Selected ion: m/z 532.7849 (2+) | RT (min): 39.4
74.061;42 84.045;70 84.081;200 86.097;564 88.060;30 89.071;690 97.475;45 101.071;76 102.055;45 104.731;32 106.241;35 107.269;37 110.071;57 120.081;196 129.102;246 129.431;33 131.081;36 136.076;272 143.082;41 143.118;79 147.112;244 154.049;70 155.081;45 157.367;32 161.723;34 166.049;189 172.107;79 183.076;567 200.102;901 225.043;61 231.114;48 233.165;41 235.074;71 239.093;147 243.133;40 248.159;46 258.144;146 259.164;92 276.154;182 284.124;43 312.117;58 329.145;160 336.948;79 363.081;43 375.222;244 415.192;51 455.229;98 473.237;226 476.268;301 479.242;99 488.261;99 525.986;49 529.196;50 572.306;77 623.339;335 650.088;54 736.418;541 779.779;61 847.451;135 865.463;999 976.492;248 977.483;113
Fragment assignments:
imm(T) 74.061
imm(E-H2O) 84.045
imm(K-NH3) 84.081
imm(L/I) 86.097
imm(Q) 101.071
imm(E) 102.055
imm(F) 120.081
y1-H2O+ 129.102
y1+ 147.112
a2+ 172.107
b2-NH3+ 183.076
b2+ 200.102
int EL 243.133
y2-H2O+ 258.144
y2+ 276.154
b3-NH3+ 312.117
b3+ 329.145
y3+ 375.222
y4+ 476.268
y8-H2O++ 488.261
y5+ 623.339
y6+ 736.418
y7-H2O+ 847.451
y7+ 865.463
y8-NH3+ 976.492
Top hit: AQELFTVEK (0.99)
Modified residues: none
Error: +0.3 ppm
Matched intensity: 67%
Backbone bonds with an ion: 7 of 8
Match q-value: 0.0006
Source protein: SH2 domain-containing protein (GSPATT00016879001, A0DHH5)
Observed mass: 1063.555 Da

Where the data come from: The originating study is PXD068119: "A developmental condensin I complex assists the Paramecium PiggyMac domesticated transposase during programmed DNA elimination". Sample origin: Paramecium tetraurelia. Proteins were digested with trypsin. Acquisition instrument: timsTOF Pro 2.